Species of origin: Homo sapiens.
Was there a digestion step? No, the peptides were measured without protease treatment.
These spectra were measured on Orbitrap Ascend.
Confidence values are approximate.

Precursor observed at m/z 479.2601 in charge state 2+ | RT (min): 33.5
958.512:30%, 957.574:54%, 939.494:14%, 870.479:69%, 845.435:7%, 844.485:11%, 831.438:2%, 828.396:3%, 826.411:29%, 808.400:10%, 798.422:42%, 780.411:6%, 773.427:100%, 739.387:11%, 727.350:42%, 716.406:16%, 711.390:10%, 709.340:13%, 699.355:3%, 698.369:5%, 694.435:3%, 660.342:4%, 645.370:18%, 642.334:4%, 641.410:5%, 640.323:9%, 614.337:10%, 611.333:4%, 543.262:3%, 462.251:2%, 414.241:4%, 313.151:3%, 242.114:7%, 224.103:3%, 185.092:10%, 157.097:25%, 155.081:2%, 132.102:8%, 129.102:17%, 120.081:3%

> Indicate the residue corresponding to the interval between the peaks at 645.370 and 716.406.
Gap: 71.036 | Match: alanine (A) | Residue mass: 71.037

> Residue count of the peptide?
It contains 10 residues.

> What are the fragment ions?
- 132.102: y1
- 645.370: y6
- 716.406: y7
- 773.427: y8
- 870.479: y9
- 185.092: b2
- 242.114: b3
- 313.151: b4
- 640.323: b7
- 727.350: b8
- 826.411: b9
- 224.103: b3-H2O
- 709.340: b8-H2O
- 808.400: b9-H2O
- 157.097: a2
- 699.355: a8
- 798.422: a9
- 155.081: internal PG

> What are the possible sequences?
{"SPGAGRNSVL": 0.99}

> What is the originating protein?
Interleukin-17 receptor A (IL17RA, Q96F46), residues 708 to 717.

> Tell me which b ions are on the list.
b2, b3, b4, b7, b8 and b9.

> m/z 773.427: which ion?
Peak at m/z 773.427, assigned y8: the last 8 residues (GAGRNSVL), charge 1+.

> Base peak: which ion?
The peak at m/z 773.427 comes from y8, that is, the last 8 residues (GAGRNSVL), charge 1+.